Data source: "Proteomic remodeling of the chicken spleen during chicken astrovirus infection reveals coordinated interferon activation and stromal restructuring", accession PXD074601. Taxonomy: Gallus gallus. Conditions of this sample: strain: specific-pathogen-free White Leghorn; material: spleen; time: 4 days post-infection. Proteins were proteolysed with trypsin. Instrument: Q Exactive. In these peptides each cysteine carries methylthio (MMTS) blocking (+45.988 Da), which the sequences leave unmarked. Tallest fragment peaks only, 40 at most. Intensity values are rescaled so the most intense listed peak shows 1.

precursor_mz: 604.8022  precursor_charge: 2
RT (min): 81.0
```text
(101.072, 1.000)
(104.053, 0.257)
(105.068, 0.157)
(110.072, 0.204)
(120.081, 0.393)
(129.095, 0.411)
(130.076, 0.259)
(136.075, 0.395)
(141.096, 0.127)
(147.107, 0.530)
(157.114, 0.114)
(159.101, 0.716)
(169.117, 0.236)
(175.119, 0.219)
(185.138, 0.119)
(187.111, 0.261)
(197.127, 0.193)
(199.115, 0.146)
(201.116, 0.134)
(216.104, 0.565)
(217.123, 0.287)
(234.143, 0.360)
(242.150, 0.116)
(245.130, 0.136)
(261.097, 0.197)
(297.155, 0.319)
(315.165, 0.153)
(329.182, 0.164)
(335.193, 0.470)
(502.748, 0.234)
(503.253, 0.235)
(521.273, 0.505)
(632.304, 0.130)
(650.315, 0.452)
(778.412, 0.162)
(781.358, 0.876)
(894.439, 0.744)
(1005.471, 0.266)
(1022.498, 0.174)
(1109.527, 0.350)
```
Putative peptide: VSQLMEWTSK
Estimated confidence: 99%
Mods: none | Theoretical neutral mass: 1207.5907 Da | Precursor mass error: -0.7 ppm | Cleavages seen: 8 of 9 | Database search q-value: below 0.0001 | Neutral mass: 1207.590 Da
Peak identities: 234.14 y2, 335.19 y3, 521.27 y4, 650.32 y5, 781.36 y6, 894.44 y7, 1022.50 y8, 1109.53 y9, 187.11 b2, 315.17 b3, 632.30 y5-H2O, 1005.47 y8-NH3, 502.75 y8-H2O 2+, 297.16 b3-H2O, 242.15 internal QL, 245.13 internal LM, 329.18 internal SQL, 101.07 imm Q, 104.05 imm M, 503.25 y8-H2O 2+ 13C